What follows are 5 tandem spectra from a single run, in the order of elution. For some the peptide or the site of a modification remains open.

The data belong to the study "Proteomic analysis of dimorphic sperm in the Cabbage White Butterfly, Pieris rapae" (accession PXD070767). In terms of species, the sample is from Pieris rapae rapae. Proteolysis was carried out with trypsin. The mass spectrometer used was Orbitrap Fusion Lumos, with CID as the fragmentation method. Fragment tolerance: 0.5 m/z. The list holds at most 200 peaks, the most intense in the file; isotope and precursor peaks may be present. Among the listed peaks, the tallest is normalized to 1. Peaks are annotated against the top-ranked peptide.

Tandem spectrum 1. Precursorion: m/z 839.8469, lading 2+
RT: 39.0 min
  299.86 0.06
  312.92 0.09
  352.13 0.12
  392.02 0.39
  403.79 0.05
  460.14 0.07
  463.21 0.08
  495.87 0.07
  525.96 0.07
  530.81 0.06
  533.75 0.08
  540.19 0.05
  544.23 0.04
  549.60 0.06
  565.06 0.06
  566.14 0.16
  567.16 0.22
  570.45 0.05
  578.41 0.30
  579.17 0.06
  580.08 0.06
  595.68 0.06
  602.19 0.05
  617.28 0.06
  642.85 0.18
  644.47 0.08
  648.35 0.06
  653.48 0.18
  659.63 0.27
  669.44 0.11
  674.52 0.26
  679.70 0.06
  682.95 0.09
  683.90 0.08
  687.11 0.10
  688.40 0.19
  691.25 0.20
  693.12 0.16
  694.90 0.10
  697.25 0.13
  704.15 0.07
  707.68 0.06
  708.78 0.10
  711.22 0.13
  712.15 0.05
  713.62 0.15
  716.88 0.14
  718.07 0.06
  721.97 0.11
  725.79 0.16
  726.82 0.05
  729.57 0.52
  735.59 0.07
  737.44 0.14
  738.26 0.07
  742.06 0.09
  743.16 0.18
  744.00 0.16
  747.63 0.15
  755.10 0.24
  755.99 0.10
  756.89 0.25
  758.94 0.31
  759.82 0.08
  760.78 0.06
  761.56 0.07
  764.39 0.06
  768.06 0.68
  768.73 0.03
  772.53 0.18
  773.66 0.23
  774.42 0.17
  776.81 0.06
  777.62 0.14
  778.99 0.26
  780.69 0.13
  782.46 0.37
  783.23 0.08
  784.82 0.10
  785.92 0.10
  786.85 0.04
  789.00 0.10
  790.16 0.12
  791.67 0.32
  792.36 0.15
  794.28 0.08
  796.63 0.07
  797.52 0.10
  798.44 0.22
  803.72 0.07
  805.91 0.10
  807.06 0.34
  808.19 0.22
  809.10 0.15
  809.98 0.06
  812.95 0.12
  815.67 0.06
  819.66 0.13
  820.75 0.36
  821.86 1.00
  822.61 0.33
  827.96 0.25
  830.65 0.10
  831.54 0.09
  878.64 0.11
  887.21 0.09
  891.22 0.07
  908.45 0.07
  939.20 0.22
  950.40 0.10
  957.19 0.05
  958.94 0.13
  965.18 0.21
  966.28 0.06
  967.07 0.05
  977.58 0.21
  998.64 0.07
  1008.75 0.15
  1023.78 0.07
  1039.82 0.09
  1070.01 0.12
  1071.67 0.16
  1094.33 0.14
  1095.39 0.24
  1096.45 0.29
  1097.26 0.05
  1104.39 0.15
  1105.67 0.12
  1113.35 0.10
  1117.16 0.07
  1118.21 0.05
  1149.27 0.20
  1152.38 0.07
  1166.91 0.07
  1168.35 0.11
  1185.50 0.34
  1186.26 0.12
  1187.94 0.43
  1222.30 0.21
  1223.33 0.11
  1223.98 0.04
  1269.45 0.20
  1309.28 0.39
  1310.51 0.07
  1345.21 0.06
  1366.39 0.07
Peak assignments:
| m/z | ion |
|---|---|
| 352.13 | b5-H2O |
| 392.02 | y3 |
| 544.23 | y5-H2O |
| 567.16 | b8-H2O |
| 768.06 | y16^2+ |
| 908.45 | y8 |
| 1094.33 | y10 |
| 1222.30 | y12 |
| 1223.33 | y12 13C |
| 1269.45 | b15-H2O |
| 1309.28 | y13 |
Top hit: SGPAGSGAEGDAC[+57.0215]AVC[+57.0215]GR, probable
Modified residues: carbamidomethylation on C13 and carbamidomethylation on C16
Explained intensity: 12%
Bond coverage: 6 of 17

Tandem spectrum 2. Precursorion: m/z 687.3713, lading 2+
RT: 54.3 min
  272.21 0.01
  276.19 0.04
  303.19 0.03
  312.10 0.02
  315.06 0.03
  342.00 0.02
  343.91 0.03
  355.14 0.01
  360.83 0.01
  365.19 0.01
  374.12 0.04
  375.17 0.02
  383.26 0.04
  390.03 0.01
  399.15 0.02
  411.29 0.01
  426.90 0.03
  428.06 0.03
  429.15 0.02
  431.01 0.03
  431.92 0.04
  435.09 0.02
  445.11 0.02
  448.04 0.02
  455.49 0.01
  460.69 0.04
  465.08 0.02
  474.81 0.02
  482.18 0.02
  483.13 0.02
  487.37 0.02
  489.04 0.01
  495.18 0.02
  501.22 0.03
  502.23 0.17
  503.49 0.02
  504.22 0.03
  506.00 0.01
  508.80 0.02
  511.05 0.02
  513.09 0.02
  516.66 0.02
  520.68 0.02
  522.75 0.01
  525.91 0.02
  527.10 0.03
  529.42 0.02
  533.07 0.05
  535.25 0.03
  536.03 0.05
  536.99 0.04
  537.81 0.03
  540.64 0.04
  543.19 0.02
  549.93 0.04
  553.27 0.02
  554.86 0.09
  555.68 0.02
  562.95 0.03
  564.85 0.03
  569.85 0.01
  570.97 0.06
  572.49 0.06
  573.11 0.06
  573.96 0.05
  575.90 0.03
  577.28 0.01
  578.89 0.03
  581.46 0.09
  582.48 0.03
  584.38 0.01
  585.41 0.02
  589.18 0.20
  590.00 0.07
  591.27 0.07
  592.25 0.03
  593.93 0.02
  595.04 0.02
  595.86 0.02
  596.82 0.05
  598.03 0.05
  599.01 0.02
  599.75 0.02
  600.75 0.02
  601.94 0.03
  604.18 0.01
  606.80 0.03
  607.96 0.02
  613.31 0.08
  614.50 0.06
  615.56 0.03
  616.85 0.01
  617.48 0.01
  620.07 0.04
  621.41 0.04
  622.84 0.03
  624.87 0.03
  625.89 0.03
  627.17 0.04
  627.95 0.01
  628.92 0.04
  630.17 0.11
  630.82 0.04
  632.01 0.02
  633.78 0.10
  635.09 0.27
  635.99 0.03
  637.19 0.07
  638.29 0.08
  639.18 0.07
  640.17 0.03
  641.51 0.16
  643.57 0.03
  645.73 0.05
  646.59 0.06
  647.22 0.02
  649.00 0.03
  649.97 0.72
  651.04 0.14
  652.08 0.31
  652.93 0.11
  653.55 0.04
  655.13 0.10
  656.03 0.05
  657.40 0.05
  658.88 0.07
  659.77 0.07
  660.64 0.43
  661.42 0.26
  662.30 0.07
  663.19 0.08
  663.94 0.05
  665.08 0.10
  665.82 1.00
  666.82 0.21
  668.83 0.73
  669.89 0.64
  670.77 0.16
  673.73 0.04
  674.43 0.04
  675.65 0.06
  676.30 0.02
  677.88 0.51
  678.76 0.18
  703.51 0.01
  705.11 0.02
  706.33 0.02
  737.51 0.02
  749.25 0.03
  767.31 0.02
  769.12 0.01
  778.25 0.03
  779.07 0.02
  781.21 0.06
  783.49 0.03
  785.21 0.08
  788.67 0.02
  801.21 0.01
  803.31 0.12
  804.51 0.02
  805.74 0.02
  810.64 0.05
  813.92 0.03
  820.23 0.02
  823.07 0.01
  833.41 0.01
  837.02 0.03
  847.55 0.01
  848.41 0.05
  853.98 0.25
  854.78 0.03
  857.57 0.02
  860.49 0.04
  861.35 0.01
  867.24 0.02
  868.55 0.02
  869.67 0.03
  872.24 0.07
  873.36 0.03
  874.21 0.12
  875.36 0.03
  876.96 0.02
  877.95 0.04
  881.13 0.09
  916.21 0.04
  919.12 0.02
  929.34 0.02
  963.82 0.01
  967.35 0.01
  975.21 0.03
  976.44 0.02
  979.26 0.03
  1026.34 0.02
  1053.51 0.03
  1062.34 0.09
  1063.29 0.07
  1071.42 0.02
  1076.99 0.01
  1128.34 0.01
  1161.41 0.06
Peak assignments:
| m/z | ion |
|---|---|
| 303.19 | y3 |
| 374.12 | y4 |
| 399.15 | b4 |
| 445.11 | y5 |
| 482.18 | b5-H2O |
| 502.23 | y6 |
| 581.46 | y13^2+ |
| 589.18 | y7 |
| 590.00 | y7 13C |
| 677.88 | precursor-H2O^2+ |
| 767.31 | b8-H2O |
| 803.31 | y9 |
| 874.21 | y10 |
| 875.36 | y10 13C |
| 1053.51 | b12-H2O |
| 1062.34 | y12 |
| 1063.29 | y12 13C |
Top hit: VLVSTADVSGAAGAR, probable
Modified residues: none
Explained intensity: 13%
Bond coverage: 10 of 14

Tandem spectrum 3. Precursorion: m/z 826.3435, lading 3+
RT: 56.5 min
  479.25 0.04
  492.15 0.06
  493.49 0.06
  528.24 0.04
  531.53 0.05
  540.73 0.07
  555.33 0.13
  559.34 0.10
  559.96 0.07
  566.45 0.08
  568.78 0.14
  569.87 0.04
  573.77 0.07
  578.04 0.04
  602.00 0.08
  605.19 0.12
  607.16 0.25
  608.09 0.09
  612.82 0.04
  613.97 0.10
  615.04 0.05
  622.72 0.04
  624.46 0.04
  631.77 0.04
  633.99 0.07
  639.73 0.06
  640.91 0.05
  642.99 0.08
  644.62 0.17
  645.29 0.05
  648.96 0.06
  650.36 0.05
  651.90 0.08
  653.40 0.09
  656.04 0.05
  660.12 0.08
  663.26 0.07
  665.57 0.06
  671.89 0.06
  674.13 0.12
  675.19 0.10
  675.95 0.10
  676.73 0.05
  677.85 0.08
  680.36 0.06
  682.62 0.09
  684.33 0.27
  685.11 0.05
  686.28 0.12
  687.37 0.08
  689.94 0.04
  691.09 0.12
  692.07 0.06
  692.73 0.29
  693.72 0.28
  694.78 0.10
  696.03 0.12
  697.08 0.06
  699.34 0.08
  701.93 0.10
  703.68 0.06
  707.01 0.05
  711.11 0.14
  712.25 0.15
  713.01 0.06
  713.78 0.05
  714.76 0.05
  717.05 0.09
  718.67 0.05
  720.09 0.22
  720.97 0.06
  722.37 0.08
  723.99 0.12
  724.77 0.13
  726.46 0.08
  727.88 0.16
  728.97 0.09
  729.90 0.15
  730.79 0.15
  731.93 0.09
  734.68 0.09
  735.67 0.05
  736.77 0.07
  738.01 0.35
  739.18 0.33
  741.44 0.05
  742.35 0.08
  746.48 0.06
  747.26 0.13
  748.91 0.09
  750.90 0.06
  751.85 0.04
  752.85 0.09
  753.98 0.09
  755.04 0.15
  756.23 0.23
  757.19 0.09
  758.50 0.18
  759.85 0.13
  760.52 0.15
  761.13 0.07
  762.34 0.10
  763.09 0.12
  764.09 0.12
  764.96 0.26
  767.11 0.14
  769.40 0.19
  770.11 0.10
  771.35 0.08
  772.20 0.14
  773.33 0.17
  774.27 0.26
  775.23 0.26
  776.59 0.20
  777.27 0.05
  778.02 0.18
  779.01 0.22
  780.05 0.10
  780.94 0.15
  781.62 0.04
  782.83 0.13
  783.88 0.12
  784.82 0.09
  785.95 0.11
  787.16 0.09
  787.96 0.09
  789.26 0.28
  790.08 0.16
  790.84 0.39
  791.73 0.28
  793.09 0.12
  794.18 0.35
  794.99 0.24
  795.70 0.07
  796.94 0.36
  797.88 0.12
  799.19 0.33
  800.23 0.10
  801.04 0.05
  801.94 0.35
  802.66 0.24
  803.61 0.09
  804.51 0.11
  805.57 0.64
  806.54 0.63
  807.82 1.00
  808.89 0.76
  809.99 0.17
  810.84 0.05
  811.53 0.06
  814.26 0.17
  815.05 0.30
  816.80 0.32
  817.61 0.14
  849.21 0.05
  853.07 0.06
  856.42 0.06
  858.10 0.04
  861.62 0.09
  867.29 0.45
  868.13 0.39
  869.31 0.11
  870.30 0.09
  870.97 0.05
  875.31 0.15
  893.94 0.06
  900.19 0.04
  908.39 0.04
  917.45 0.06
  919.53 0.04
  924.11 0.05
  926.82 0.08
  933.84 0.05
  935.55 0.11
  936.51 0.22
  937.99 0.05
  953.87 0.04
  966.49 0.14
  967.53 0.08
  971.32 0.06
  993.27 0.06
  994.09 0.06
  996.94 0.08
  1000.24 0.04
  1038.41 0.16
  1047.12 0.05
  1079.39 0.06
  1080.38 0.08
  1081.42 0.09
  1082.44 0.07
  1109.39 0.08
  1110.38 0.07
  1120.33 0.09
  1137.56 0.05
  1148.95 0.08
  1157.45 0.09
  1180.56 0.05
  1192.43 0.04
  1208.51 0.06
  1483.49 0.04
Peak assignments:
| m/z | ion |
|---|---|
| 492.15 | y4 |
| 555.33 | b10^2+ |
| 607.16 | y5 |
| 608.09 | y5 13C |
| 738.01 | y6 |
| 756.23 | b13^2+ |
| 762.34 | b7 |
| 796.94 | b14-H2O^2+ |
| 801.94 | y13^2+ |
| 805.57 | b14^2+ |
| 867.29 | y7 |
| 875.31 | b8 |
| 966.49 | y8 |
| 1038.41 | b9 |
| 1080.38 | y9 |
| 1109.39 | b10 |
| 1208.51 | y10 |
Top hit: KEDNGMSLYAC[+57.0215]QNVEMDC[+57.0215]QGK, confident
Modified residues: carbamidomethylation on C11 and carbamidomethylation on C18
Explained intensity: 15%
Bond coverage: 11 of 20

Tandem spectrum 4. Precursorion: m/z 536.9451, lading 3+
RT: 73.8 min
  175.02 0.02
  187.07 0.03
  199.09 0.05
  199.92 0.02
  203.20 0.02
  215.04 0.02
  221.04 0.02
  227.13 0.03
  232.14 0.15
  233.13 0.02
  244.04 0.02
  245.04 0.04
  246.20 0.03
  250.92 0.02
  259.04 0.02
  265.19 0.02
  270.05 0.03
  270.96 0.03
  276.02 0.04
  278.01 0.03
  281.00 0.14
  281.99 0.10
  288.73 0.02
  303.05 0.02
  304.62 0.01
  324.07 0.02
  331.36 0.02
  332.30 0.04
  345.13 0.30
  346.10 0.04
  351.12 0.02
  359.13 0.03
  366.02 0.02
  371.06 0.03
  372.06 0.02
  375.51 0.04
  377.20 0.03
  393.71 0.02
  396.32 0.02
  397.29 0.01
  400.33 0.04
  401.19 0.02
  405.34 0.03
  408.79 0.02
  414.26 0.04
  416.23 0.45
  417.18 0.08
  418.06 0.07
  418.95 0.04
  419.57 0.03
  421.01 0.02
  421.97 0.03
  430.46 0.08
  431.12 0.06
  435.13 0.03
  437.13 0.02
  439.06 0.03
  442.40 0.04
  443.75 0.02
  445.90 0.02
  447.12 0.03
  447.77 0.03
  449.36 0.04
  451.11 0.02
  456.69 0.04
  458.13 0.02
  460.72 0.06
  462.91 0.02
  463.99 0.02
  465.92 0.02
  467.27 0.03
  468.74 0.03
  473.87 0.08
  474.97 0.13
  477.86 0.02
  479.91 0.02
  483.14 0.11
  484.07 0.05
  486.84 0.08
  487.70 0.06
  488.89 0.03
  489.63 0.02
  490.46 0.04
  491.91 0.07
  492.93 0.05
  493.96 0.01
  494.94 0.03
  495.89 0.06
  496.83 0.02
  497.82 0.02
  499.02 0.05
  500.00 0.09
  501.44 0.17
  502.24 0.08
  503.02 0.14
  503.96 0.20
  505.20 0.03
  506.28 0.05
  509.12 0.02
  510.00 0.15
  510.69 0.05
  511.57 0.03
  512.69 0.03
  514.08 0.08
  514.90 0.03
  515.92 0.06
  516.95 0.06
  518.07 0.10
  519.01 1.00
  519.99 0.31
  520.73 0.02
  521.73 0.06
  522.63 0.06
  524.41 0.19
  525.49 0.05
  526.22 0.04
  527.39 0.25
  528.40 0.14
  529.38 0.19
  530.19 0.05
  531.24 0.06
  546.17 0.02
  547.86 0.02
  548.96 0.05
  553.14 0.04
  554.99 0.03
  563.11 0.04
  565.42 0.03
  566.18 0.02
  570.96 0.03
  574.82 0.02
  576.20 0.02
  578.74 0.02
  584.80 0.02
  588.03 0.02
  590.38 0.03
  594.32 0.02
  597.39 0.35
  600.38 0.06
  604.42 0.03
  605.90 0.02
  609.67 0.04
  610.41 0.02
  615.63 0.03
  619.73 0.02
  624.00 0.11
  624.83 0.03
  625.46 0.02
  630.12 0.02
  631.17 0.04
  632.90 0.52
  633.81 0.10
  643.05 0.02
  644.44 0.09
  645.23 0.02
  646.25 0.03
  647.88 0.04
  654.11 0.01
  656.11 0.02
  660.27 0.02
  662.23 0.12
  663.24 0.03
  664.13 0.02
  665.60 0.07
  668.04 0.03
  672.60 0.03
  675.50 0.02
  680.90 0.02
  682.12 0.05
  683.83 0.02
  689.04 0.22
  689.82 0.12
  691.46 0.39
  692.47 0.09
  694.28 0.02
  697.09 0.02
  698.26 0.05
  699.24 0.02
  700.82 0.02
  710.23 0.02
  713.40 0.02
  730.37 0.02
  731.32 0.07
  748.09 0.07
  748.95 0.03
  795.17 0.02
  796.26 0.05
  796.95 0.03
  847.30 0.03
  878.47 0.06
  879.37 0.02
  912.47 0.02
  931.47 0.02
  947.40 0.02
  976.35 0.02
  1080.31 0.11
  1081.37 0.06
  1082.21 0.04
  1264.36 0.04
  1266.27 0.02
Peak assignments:
| m/z | ion |
|---|---|
| 175.02 | y1 |
| 232.14 | y2 |
| 345.13 | y3 |
| 416.23 | y4 |
| 417.18 | y4 13C |
| 430.46 | y8^2+ or b8-H2O^2+ |
| 483.14 | b9^2+ |
| 529.38 | y5 |
| 530.19 | y5 13C |
| 597.39 | b11^2+ |
| 624.00 | b12-H2O^2+ |
| 632.90 | b12^2+ |
| 644.44 | y6 |
| 662.23 | b6 or y12^2+ |
| 1080.31 | b10 |
| 1081.37 | b10 13C |
Top hit: TLANYVSESDLAIGR, possible; alternatively TLANYVSESDLALGR, possible
The sequence fits with Ile and with Leu.

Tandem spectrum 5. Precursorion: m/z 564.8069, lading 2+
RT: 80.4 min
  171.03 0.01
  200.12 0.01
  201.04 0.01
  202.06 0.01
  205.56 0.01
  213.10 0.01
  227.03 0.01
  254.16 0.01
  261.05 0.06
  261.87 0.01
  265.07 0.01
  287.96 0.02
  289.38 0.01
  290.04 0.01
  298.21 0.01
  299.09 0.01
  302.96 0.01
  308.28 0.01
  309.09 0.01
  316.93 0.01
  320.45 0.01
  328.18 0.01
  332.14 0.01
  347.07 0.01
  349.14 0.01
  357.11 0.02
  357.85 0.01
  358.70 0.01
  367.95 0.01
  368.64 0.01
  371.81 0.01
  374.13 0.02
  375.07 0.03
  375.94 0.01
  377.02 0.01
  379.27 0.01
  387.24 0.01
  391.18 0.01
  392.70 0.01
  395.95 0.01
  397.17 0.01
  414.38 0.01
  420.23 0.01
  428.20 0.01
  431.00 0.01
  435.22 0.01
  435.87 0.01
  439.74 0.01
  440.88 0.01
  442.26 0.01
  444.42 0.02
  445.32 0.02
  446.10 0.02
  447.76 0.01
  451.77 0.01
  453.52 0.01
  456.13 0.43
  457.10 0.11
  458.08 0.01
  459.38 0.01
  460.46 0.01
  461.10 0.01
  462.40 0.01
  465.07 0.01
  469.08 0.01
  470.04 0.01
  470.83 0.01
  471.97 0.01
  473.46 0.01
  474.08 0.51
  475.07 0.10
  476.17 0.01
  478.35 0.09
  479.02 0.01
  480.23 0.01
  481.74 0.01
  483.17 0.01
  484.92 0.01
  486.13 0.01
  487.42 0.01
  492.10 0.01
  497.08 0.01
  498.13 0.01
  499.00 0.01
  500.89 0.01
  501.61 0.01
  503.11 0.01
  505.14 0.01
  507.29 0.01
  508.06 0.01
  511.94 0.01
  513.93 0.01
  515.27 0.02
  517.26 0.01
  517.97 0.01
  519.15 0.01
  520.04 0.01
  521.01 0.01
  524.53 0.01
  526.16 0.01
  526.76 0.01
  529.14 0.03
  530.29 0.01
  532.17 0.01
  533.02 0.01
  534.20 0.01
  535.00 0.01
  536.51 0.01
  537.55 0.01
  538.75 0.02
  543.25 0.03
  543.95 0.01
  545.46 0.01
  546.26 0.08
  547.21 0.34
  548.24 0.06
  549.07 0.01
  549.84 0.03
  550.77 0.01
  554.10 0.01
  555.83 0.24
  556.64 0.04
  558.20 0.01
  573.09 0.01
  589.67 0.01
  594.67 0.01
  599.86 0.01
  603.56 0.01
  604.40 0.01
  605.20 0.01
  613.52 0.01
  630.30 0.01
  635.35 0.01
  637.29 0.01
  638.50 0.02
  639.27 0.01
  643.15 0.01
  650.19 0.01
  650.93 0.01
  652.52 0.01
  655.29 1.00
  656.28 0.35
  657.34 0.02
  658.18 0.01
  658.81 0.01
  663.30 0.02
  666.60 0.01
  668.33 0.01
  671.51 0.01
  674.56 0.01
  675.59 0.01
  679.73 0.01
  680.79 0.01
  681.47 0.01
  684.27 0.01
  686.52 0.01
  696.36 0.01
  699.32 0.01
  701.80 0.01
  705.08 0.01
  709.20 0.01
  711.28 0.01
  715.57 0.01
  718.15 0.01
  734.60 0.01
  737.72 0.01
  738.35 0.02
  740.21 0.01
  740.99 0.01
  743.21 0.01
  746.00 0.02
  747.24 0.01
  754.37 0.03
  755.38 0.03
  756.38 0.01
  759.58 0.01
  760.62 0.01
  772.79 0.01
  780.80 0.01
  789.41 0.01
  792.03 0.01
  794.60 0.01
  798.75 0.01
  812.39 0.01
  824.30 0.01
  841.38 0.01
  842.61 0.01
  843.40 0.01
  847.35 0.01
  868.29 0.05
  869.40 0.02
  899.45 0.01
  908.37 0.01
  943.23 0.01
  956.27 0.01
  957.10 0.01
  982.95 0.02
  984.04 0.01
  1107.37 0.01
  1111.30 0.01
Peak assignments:
| m/z | ion |
|---|---|
| 261.05 | y2 |
| 374.13 | y3 |
| 375.07 | b3 |
| 375.94 | b3 13C |
| 445.32 | y4 |
| 456.13 | b4-H2O |
| 474.08 | b4 |
| 475.07 | b4 13C |
| 478.35 | y9^2+ |
| 543.25 | a5 |
| 555.83 | precursor-H2O^2+ |
| 655.29 | y6 |
| 656.28 | y6 13C |
| 754.37 | y7 |
| 868.29 | b8 |
| 869.40 | b8 13C |
Top hit: [+42.0106]-MNSVPIALNK, confident
Modified residues: acetylation on the N-terminus
Explained intensity: 61%
Bond coverage: 6 of 9